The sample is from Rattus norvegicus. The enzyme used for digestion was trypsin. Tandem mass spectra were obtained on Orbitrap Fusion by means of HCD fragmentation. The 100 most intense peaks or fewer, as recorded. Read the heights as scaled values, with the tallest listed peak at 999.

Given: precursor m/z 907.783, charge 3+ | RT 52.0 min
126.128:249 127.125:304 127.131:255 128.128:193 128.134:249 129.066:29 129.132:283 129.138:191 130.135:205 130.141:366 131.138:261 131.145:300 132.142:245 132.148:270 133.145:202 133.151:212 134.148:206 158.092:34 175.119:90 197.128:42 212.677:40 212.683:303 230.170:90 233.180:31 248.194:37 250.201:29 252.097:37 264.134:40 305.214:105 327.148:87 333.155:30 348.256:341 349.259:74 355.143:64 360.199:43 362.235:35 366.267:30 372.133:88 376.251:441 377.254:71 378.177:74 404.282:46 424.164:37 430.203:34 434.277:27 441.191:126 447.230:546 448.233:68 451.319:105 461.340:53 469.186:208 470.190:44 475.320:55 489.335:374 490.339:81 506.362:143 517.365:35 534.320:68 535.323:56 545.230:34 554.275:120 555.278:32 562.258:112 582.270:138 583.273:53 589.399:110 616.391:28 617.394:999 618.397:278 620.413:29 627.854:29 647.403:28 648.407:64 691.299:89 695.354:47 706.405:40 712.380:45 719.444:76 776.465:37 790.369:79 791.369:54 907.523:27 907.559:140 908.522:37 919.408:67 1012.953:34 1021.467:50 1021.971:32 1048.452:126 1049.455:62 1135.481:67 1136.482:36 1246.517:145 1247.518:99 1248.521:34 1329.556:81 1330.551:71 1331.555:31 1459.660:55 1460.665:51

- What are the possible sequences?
  [+304.2071]-ALQPPC[+57.0215]NLLM[+15.9949]QSEEVEDSGGAR
Confidence: fairly confident
Could also be: n/a

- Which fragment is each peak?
  y1 = 175.119 | y4 = 360.199 | y5 = 447.230 | y6 = 562.258 | y7 = 691.299 | y8 = 790.369 | y9 = 919.408 | y10 = 1048.452 | y11 = 1135.481 | b1 = 376.251 | b2 = 489.335 | b3 = 617.394 | y1-NH3 = 158.092 | y5-NH3 = 430.203 | y6-NH3 = 545.230 | y12-NH3 = 1246.517 | y14-CH4SO = 1459.660 | a1 = 348.256 | a2 = 461.340 | a3 = 589.399 | internal GA = 129.066 | internal PPC[+57.0215] = 355.143 | internal PC[+57.0215]N = 372.133 | internal PPC[+57.0215]N = 469.186 | internal PPC[+57.0215]NL = 582.270 | internal PPC[+57.0215]NLL = 695.354 | tag ion = 305.214 | reporter ion = 126.128 | reporter ion = 127.125 | reporter ion = 127.131 | reporter ion = 128.128 | reporter ion = 128.134 | reporter ion = 129.132 | reporter ion = 129.138 | reporter ion = 130.135 | reporter ion = 130.141 | reporter ion = 131.138 | reporter ion = 131.145 | reporter ion = 132.142 | reporter ion = 132.148 | reporter ion = 133.145 | reporter ion = 133.151 | reporter ion = 134.148 | a1 M+1 = 349.259 | b1 M+1 = 377.254 | y5 M+1 = 448.233 | internal PPC[+57.0215]N M+1 = 470.190 | b2 M+1 = 490.339 | internal PPC[+57.0215]NL M+1 = 583.273 | b3 M+1 = 618.397 | y8 M+1 = 791.369 | y10 M+1 = 1049.455 | y11 M+1 = 1136.482 | y12-NH3 M+1 = 1247.518 | y12-NH3 M+2 = 1248.521 | y14-CH4SO M+1 = 1460.665

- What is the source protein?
  Long-chain-fatty-acid--CoA ligase 6 (Acsl6, P33124), residues 50 to 71.